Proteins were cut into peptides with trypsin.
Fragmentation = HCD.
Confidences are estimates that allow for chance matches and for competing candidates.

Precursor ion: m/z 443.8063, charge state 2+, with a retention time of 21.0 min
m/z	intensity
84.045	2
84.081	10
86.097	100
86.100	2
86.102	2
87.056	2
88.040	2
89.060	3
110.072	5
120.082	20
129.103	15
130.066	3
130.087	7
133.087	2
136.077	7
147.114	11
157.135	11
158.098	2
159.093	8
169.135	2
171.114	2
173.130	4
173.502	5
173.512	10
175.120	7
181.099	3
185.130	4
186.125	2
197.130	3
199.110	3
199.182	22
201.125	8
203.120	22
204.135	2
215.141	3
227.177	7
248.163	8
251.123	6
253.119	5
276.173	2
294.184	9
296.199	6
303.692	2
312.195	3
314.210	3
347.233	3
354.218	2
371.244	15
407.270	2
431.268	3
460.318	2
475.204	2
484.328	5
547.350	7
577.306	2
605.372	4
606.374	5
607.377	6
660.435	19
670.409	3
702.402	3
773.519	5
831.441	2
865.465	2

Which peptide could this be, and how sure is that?
LLLSLVTK
Assignment confidence: high

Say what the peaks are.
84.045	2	unassigned
84.081	10	imm. K-NH3
86.097	100	imm. L/I
86.100	2	unassigned
86.102	2	unassigned
87.056	2	unassigned
88.040	2	unassigned
89.060	3	unassigned
110.072	5	unassigned
120.082	20	unassigned
129.103	15	y1-H2O
130.066	3	unassigned
130.087	7	y1-NH3
133.087	2	unassigned
136.077	7	unassigned
147.114	11	y1
157.135	11	unassigned
158.098	2	unassigned
159.093	8	unassigned
169.135	2	unassigned
171.114	2	unassigned
173.130	4	int. LS-CO
173.502	5	unassigned
173.512	10	unassigned
175.120	7	unassigned
181.099	3	unassigned
185.130	4	unassigned
186.125	2	unassigned
197.130	3	unassigned
199.110	3	unassigned
199.182	22	a2
201.125	8	int. LS
203.120	22	unassigned
204.135	2	unassigned
215.141	3	unassigned
227.177	7	b2
248.163	8	y2
251.123	6	unassigned
253.119	5	unassigned
276.173	2	unassigned
294.184	9	unassigned
296.199	6	int. LLS-H2O
303.692	2	unassigned
312.195	3	unassigned
314.210	3	int. LLS
347.233	3	y3
354.218	2	unassigned
371.244	15	unassigned
407.270	2	unassigned
431.268	3	unassigned
460.318	2	y4
475.204	2	unassigned
484.328	5	unassigned
547.350	7	y5
577.306	2	unassigned
605.372	4	unassigned
606.374	5	unassigned
607.377	6	unassigned
660.435	19	y6
670.409	3	unassigned
702.402	3	unassigned
773.519	5	y7
831.441	2	unassigned
865.465	2	unassigned